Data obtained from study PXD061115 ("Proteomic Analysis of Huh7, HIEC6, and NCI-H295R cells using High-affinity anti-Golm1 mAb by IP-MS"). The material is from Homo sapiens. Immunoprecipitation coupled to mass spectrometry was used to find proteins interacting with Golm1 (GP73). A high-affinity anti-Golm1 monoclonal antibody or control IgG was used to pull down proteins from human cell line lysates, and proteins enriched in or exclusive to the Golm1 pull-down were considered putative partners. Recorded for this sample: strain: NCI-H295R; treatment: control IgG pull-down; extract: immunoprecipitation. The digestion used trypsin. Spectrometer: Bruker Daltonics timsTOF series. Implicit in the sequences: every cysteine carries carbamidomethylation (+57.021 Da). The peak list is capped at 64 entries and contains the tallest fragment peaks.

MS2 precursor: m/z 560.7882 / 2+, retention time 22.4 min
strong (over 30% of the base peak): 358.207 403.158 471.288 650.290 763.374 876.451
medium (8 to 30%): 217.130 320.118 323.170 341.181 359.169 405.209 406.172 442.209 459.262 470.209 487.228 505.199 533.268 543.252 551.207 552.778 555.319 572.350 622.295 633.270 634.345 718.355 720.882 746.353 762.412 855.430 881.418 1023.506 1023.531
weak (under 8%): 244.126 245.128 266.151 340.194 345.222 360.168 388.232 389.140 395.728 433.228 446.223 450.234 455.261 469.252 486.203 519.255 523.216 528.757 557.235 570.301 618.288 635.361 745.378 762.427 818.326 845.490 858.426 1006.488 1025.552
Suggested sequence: PFNQYLPNK 99%
Formula: C53H77N13O14
Theoretical neutral mass: 1119.5713 Da
Explained intensity: 53%
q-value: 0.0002
From protein: LIM and calponin homology domains-containing protein 1 (LIMCH1, Q9UPQ0)
Protein positions: 265-273
Specificity: one end was not made by the enzyme
Matched peaks: y(3) 358.207 | y(4) 471.288 | y(5) 634.345 | y(6) 762.412 | y(7) 876.451 | y(8) 1023.531 | b(2) 245.128 | b(3) 359.169 | b(4) 487.228 | b(5) 650.290 | b(6) 763.374 | y(2)-NH3 244.126 | y(3)-H2O 340.194 | y(3)-NH3 341.181 | y(8)-NH3 1006.488 | b(5)-NH3 633.270 | b(6)-NH3 746.353 | a(2) 217.130 | a(5) 622.295 | QYL internal 405.209 | NQY internal 406.172 | NQYL internal 519.255